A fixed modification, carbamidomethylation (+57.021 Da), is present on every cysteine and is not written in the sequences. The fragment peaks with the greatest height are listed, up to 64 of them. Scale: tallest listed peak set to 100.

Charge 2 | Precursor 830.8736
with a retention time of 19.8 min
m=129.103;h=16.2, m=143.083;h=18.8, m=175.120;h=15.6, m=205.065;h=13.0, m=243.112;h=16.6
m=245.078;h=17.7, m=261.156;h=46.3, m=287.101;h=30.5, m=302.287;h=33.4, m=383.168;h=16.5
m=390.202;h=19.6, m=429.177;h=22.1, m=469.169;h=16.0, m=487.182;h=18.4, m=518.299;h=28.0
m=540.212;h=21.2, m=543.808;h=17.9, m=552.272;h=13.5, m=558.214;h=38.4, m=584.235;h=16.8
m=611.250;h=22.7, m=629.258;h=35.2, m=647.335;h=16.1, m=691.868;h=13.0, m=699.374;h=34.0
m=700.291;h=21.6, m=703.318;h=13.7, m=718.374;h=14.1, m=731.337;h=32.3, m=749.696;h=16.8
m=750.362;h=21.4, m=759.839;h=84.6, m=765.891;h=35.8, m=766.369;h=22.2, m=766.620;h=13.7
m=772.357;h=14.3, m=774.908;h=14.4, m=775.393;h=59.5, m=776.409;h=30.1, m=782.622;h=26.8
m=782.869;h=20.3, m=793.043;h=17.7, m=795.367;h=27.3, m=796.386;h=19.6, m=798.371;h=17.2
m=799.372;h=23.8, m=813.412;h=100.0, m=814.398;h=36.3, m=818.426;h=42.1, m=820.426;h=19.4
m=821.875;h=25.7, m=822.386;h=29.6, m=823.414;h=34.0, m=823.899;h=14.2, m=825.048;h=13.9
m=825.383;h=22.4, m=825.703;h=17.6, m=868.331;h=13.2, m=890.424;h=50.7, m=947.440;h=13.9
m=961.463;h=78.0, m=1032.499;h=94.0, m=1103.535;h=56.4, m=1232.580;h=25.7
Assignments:
  261.156 y3
  390.202 y4
  518.299 y5
  647.335 y6
  718.374 y7
  775.393 y8
  890.424 y9
  961.463 y10
  1032.499 y11
  1103.535 y12
  552.272 y12^2
  1232.580 y13
  731.337 y16^2
  759.839 y17^2
  795.367 y18^2
  143.083 b2
  429.177 b6
  558.214 b7
  629.258 b8
  700.291 b9
  129.103 y1-H2O
  540.212 b7-H2O
  611.250 b8-H2O
  868.331 b11-H2O
  821.875 precursor-H2O^2
  243.112 internal AGGG
  245.078 internal DE
  287.101 internal GGGD
Best hit: AAGGGDEAAADGAEKEGGK - 99%
PTMs: none
Formula: C65H105N21O30
Precursor error: -0.6 ppm
Explained intensity: 53%
From protein: NAD(P)-binding domain-containing protein (Esi_0120_0054, D7FIH3)
Neutral mass: 1659.733 Da
Stretches of unproven order: G4-D6, G17-K19

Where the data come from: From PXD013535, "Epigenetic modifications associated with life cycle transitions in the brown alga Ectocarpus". This one is from Ectocarpus siliculosus. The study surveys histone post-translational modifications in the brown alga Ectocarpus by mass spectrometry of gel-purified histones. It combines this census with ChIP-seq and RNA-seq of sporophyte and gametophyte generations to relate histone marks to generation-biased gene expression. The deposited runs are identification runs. Conditions of this sample: strain: Ec32; material: histones from isolated nuclei; extract: acid-extracted histones, SDS-PAGE gel band, protease digest. For digestion, trypsin was used. Data were collected with HCD fragmentation on Q Exactive HF-X.